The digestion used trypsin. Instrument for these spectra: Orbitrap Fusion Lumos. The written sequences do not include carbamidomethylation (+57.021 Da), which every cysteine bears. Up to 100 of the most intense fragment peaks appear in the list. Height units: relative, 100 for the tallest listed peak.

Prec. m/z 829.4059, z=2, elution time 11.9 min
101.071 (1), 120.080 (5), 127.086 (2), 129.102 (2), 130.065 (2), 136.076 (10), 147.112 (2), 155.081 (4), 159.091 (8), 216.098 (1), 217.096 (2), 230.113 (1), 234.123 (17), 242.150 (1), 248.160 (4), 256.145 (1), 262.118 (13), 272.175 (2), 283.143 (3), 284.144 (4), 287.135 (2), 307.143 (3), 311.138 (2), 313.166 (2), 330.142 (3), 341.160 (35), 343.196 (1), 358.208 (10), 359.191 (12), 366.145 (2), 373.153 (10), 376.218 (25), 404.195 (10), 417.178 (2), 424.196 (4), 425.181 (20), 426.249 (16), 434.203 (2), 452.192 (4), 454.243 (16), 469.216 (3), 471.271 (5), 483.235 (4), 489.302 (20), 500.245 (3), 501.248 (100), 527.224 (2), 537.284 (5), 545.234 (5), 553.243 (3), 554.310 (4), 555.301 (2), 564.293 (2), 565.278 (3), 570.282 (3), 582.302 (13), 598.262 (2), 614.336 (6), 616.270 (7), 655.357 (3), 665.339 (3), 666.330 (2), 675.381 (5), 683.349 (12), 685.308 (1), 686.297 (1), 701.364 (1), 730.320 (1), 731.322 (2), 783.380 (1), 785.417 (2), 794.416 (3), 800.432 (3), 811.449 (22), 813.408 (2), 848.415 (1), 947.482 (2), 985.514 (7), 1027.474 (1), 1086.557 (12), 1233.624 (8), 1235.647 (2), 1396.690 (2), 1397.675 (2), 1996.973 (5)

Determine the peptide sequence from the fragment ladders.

Precursor: m/z 829.4059; charge: 2+; neutral mass: 1656.797 Da.

Series: y; read from: C-terminus; start: water plus a proton (19.018):
y1 147.112: +128.094 = K
y2 307.143: +160.031 = C(+57.02)
y3 404.195: +97.052 = P
y4 501.248: +97.053 = P
y5 614.336: +113.088 = L/I
y(n) 800.432: +186.096 = possibly W, or S + V
y(n) 985.514: +185.082 = possibly A + N, or G + Q
y(n) 1086.557: +101.043 = T
y(n) 1233.624: +147.067 = F
y(n) 1396.690: +163.066 = Y
Whole peptide (MH+) minus the last y ion: 261.11 = possibly F + N

With a proton (1.007) as the starting point, the b ladder from the N-terminus reads:
b2 262.118: +261.111 = possibly F + N
b3 425.181: +163.063 = Y
b(n) 730.320: +305.139 = unidentified residues

Across the two ladders, b 730.320 to the complement of y 985.514: 57.02 = G
Across the two ladders, b 730.320 to the complement of y 800.432: 128.06 = Q

Reading, N- to C-terminus: <gap 261.111>YFTGQ<gap 186.096>LPPCK (unresolved stretches are given as masses). Each L may be isoleucine.

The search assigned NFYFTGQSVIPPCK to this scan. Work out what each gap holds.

NF accounts for the 261.111 gap (calc. 261.111).
SV accounts for the 186.096 gap (calc. 186.100).
Total: 1656.797 Da calculated, 1656.797 Da from the precursor.

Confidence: 99%
Fragment assignments:
ion	m/z
y4	501.25
b3	425.18
a2	234.12
b2	262.12
y10	1086.56
Y immonium	136.08
y3	404.20
y11	1233.62
y9	985.51
y5	614.34
F immonium	120.08
y4-H2O	483.24
y7	800.43
y2	307.14
int. TGQ	287.14
y12	1396.69
int. FTGQ	434.20
y1-H2O	129.10
y1	147.11
b6	730.32
Q immonium	101.07